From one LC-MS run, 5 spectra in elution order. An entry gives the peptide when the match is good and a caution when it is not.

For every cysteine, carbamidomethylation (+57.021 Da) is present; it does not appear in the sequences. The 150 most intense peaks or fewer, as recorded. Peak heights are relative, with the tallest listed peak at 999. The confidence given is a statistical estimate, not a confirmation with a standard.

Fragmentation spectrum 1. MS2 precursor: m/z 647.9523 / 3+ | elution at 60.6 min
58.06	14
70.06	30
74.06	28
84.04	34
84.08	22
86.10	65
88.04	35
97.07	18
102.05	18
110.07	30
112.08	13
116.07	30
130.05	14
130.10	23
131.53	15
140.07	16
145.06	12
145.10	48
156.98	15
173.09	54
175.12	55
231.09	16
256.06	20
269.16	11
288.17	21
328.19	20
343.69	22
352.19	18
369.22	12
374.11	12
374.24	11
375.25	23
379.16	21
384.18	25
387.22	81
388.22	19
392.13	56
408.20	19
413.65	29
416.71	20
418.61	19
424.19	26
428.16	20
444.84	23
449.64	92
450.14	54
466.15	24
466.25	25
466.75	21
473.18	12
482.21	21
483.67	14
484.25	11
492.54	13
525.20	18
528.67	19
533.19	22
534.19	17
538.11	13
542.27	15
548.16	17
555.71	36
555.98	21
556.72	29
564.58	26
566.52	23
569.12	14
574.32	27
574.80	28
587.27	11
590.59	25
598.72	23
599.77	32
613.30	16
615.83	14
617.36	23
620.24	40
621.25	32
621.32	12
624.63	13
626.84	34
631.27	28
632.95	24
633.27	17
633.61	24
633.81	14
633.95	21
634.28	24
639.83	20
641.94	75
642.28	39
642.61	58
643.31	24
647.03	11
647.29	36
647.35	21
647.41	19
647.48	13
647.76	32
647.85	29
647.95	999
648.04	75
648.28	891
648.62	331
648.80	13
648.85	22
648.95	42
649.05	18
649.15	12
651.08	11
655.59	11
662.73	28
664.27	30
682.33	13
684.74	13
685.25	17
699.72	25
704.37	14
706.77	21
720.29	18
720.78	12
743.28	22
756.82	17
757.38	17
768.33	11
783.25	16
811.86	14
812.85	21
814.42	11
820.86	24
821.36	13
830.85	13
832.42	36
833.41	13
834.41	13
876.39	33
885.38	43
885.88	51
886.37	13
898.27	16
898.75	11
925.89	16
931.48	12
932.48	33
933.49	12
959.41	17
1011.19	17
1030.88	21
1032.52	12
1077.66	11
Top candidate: TAEQEADDIVEEAEAKR with a calcium ion in place of two protons (+37.947 Da) (unlocalised)
Confidence: high, 90%
Source protein: ATP synthase subunit H (atpH, I3R1C5)
Neutral mass: 1940.835 Da
Interpreted peaks:
74.06 → a1
84.08 → immonium K-NH3
86.10 → immonium L/I
88.04 → immonium D
145.10 → a2
173.09 → b2
175.12 → y1
328.19 → int DIV
352.19 → y6^2+
374.24 → y3
408.20 → y7-NH3^2+
416.71 → y7^2+
466.25 → y8^2+
574.32 → y5
590.59 → y15^3+
641.94 → precursor-H2O^3+
642.28 → precursor-H2O^3+ isotope
642.61 → precursor-H2O^3+ 2nd isotope
647.95 → precursor^3+
648.28 → precursor^3+ isotope
648.62 → precursor^3+ 2nd isotope
756.82 → y13^2+
783.25 → b7
811.86 → y14-H2O^2+
814.42 → y7-H2O
820.86 → y14^2+
821.36 → y14^2+ isotope
832.42 → y7
876.39 → y15-H2O^2+
885.38 → y15^2+
885.88 → y15^2+ isotope
898.27 → b8
931.48 → y8

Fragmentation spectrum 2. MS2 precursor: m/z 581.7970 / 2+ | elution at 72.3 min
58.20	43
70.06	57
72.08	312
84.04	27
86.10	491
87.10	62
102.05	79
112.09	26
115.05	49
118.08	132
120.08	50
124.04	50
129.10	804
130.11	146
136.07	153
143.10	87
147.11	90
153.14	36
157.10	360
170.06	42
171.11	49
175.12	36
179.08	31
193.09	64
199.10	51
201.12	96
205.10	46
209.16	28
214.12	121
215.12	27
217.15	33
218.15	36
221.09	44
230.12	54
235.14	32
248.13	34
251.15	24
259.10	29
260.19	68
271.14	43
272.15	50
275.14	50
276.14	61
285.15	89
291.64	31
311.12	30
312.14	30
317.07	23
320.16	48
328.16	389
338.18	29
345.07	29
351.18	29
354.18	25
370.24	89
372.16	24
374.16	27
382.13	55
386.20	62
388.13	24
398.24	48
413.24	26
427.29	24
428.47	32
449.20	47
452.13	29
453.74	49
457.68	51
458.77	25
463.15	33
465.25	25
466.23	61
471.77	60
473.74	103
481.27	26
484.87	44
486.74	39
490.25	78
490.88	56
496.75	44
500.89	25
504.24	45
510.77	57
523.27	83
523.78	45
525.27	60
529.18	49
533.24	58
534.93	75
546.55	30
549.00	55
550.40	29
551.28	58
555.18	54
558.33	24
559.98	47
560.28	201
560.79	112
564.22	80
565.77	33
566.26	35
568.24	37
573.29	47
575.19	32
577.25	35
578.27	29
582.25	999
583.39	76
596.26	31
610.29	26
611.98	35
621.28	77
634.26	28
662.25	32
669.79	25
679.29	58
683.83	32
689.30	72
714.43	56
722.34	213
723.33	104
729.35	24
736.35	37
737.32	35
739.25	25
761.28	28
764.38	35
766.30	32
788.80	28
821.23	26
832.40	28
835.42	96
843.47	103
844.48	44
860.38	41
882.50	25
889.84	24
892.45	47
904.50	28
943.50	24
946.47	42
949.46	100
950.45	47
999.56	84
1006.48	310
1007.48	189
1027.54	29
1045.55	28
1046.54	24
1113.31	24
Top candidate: (+43.01)-LGGGLTMDDIK
Confidence: high, 90%
Formula: C48H83N13O18S
Bond coverage: 9 of 10
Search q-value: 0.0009
Source protein: Thioredoxin (trxA, I3R404)
Neutral mass: 1161.579 Da
Residues whose order the peaks leave open: none
Interpreted peaks:
86.10 → immonium L/I
87.10 → immonium L/I isotope
129.10 → a1
130.11 → a1 isotope
147.11 → y1
157.10 → b1
214.12 → b2
260.19 → y2
271.14 → b3
328.16 → b4
463.15 → int TMDD
466.23 → y9-H2O^2+
490.25 → y4
621.28 → y5
722.34 → y6
723.33 → y6 isotope
835.42 → y7
892.45 → y8
949.46 → y9
1006.48 → y10
1007.48 → y10 isotope

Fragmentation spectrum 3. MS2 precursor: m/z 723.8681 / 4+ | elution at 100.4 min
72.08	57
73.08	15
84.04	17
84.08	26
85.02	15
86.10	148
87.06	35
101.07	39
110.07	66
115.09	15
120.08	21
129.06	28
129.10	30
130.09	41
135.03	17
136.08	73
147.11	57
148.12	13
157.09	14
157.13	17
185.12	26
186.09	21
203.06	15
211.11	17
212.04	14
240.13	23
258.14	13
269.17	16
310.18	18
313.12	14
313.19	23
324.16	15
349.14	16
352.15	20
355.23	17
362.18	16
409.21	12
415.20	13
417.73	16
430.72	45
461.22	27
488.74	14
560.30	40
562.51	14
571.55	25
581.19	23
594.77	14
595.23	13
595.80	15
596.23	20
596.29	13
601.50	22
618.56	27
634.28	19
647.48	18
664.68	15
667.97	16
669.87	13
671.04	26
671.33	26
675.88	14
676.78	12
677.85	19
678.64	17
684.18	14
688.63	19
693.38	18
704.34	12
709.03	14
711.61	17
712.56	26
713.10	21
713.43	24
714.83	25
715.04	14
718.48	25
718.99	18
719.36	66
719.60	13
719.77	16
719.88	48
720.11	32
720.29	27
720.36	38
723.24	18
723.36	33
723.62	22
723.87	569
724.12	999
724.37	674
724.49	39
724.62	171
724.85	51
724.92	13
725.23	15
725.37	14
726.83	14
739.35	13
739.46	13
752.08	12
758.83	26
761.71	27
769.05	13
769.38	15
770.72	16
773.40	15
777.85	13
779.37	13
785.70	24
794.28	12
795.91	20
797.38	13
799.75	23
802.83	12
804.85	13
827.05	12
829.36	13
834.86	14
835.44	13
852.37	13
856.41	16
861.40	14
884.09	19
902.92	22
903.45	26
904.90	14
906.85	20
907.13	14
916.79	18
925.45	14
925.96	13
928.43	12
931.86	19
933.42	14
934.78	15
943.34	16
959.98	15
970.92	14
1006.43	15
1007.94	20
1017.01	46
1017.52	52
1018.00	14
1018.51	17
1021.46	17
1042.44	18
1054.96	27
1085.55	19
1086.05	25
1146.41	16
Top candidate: unknown
Neutral mass: 2891.443 Da

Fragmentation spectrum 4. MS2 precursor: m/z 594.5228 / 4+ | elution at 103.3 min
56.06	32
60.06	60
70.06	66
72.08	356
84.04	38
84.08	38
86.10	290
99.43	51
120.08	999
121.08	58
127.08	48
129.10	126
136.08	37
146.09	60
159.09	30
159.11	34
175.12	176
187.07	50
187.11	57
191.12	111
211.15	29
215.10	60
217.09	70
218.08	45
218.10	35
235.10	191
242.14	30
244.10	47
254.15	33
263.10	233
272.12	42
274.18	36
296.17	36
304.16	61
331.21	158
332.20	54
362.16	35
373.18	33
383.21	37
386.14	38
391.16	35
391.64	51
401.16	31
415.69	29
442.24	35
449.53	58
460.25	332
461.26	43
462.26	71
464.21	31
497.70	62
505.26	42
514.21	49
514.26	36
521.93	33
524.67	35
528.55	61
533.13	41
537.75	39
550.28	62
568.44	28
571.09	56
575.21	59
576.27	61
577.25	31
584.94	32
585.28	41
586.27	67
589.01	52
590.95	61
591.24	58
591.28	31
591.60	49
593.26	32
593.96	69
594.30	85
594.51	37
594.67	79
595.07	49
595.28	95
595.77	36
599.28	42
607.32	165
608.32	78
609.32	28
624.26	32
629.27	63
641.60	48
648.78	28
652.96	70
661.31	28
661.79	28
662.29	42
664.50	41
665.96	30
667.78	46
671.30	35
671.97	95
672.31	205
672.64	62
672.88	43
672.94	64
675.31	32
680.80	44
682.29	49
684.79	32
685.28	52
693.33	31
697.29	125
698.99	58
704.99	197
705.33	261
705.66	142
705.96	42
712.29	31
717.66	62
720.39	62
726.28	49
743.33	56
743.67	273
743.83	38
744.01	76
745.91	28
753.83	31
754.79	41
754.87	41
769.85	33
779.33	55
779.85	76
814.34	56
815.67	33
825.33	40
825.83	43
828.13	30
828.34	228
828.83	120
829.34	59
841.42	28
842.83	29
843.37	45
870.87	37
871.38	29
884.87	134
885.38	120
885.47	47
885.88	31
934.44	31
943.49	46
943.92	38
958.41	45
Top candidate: FDVGADEGVAHLFSGDLFEGVR + a calcium ion in place of two protons (+37.947 Da) (site open)
Confidence: low, 40%
Neutral mass: 2374.062 Da
Interpreted peaks:
72.08 → immonium V
86.10 → immonium L/I
120.08 → immonium F
121.08 → immonium F isotope
175.12 → y1
235.10 → a2
263.10 → b2
272.12 → int DVG
274.18 → y2
304.16 → y5^2+
331.21 → y3
362.16 → b3
442.24 → y4-H2O
460.25 → y4
607.32 → y5
608.32 → y5 isotope
609.32 → y5 2nd isotope
629.27 → y17^3+
652.96 → y18^3+
671.97 → y19^3+
672.31 → y19^3+ isotope
672.64 → y19^3+ 2nd isotope
704.99 → y20^3+
705.33 → y20^3+ isotope
705.66 → y20^3+ 2nd isotope
720.39 → y6
743.33 → y21^3+
828.34 → b16^2+
884.87 → b17^2+
885.38 → b17^2+ isotope
885.88 → b17^2+ 2nd isotope
958.41 → b18^2+

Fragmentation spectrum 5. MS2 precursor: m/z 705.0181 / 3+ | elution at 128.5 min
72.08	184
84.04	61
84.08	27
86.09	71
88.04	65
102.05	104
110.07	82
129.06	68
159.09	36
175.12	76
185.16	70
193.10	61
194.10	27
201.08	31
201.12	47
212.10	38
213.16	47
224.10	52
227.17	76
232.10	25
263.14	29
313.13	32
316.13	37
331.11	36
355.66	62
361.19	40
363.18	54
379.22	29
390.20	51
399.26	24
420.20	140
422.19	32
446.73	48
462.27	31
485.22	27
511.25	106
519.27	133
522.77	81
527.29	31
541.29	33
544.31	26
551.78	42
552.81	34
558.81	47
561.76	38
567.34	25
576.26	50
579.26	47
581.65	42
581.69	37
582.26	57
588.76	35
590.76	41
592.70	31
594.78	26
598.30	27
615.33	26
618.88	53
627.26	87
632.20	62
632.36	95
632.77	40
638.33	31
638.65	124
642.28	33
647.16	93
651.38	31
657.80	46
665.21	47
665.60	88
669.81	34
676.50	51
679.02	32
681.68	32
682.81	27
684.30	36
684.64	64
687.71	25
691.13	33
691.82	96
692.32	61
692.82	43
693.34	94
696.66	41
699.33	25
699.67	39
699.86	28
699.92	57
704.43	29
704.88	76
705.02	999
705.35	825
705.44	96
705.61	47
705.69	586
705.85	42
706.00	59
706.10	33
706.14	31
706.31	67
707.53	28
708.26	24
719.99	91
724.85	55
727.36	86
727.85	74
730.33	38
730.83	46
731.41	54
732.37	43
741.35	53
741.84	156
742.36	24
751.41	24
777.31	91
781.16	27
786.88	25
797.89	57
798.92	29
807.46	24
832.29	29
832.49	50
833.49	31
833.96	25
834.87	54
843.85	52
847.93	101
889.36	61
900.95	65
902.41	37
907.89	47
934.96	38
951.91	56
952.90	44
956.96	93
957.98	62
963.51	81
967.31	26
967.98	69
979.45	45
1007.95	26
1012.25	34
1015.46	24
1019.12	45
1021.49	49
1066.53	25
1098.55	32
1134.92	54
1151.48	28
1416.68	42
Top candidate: AELLNLTVEEMTVLVGGMR, carrying a calcium ion in place of two protons (+37.947 Da) at an undetermined site
Confidence: high, 90%
Source protein: Catalase-peroxidase (perA, I3R5Q4)
Neutral mass: 2112.032 Da
Interpreted peaks:
72.08 → immonium V
86.09 → immonium L/I
175.12 → y1
201.08 → b2
363.18 → y3
420.20 → y4
519.27 → y5
541.29 → b5
615.33 → y6-NH3
632.36 → y6
699.33 → precursor-NH3^3+
705.02 → precursor^3+
705.35 → precursor^3+ isotope
705.69 → precursor^3+ 2nd isotope
730.33 → y13^2+
730.83 → y13^2+ isotope
731.41 → y7
786.88 → y14^2+
832.49 → y8
833.49 → y8 isotope
963.51 → y9
1021.49 → b9

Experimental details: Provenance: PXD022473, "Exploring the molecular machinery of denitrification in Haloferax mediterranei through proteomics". Sample organism: Haloferax mediterranei ATCC 33500. Sample details: strain: R-4 (ATCC 33500); material: membrane fraction (detergent micelles); genotype: wild type; treatment: anaerobic with 50 mM nitrate (denitrifying); time: 6 days anaerobic incubation; medium: 20% salt water with 0.5% yeast extract; extract: Triton X-100 solubilised membrane proteins; method: reversed-phase peptide LC, positive ESI QTOF, Auto MS/MS. Digestion of the proteins employed trypsin. Fragmentation by CID.